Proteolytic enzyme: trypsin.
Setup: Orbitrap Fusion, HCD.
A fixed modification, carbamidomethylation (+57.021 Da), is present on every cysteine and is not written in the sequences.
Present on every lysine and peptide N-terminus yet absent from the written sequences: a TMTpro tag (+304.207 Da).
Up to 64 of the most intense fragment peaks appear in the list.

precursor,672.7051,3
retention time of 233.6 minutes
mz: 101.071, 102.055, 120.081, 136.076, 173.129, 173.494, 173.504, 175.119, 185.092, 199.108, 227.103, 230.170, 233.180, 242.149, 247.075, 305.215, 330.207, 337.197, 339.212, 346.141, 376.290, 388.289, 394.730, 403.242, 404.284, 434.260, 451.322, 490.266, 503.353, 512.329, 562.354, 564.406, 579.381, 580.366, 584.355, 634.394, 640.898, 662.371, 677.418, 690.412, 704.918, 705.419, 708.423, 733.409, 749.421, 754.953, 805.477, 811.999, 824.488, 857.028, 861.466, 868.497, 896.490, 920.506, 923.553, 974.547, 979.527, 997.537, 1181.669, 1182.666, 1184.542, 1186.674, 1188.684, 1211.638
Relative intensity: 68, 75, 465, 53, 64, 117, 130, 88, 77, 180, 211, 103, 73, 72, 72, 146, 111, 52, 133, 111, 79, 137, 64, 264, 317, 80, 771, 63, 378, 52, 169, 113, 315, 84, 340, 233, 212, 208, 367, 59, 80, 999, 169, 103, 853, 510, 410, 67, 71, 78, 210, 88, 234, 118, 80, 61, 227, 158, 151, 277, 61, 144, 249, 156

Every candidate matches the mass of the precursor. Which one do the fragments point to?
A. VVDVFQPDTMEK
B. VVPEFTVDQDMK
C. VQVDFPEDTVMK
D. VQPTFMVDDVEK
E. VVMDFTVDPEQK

Choice E, VVMDFTVDPEQK.

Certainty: very high
Peak identities: 101.071: imm(Q), 102.055: imm(E), 120.081: imm(F), 199.108: PE-CO internal, 227.103: PE internal, 247.075: MD internal, 305.215: cleaved tag, 376.290: a1, 394.730: y4-NH3^2, 403.242: y4^2, 404.284: b1, 451.322: y1, 503.353: b2, 562.354: y2-NH3, 579.381: y2, 634.394: b3, 690.412: y3-H2O, 708.423: y3, 749.421: b4, 805.477: y4, 868.497: a5, 896.490: b5, 920.506: y5, 979.527: b6-H2O, 997.537: b6, 1211.638: b8